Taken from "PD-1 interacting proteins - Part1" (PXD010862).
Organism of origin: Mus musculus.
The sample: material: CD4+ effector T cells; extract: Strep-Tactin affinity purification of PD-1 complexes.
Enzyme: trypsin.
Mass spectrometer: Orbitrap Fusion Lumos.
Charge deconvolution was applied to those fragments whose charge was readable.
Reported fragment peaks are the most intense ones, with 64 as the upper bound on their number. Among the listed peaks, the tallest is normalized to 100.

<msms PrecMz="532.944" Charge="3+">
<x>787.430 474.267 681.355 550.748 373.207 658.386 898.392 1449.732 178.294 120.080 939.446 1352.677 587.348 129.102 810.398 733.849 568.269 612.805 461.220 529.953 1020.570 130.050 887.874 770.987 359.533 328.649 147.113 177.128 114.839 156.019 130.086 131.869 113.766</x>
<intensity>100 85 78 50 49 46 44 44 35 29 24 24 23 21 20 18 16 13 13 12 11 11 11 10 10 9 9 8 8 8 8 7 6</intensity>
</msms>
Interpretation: NKLN[Ammonia-loss]DLEEALQQAK (prob. 0.35); else N[Ammonia-loss]KLNDLEEALQQAK (prob. 0.35)
Peaks accounted for for the leading candidate:
129.102,y1-18
130.086,y1-17
147.113,y1
461.220,b8-18^2
474.267,y4
568.269,b5
587.348,y5
658.386,y6
681.355,b6
787.430,y7
810.398,b7
939.446,b8